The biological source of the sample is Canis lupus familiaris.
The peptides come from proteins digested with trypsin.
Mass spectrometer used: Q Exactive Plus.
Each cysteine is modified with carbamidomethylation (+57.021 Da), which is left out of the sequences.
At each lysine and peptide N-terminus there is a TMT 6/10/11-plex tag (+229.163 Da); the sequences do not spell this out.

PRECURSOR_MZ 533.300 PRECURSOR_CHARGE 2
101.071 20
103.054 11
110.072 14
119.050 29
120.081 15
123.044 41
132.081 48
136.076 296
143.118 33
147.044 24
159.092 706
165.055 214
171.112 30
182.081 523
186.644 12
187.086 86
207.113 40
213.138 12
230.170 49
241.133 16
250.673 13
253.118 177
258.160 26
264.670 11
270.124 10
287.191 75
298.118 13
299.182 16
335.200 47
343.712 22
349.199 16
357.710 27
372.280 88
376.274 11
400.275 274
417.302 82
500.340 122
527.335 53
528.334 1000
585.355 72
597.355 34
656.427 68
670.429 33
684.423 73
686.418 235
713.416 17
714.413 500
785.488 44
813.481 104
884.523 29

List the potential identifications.
GLQWVAY (0.98)

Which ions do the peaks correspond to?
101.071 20 Q immonium
103.054 11 none
110.072 14 none
119.050 29 none
120.081 15 none
123.044 41 none
132.081 48 none
136.076 296 Y immonium
143.118 33 VA-CO internal
147.044 24 none
159.092 706 W immonium
165.055 214 none
171.112 30 VA internal
182.081 523 y1
186.644 12 none
187.086 86 none
207.113 40 none
213.138 12 none
230.170 49 cleaved tag
241.133 16 none
250.673 13 none
253.118 177 y2
258.160 26 none
264.670 11 none
270.124 10 none
287.191 75 b1
298.118 13 none
299.182 16 none
335.200 47 none
343.712 22 none
349.199 16 none
357.710 27 none
372.280 88 a2
376.274 11 none
400.275 274 b2
417.302 82 none
500.340 122 a3
527.335 53 none
528.334 1000 b3
585.355 72 none
597.355 34 none
656.427 68 none
670.429 33 none
684.423 73 none
686.418 235 a4
713.416 17 none
714.413 500 b4
785.488 44 a5
813.481 104 b5
884.523 29 b6

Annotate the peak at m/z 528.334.
The signal at m/z 528.334 corresponds to b3, namely the first 3 residues (GLQ), charge 1+.

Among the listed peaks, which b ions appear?
b1, b2, b3, b4, b5 and b6.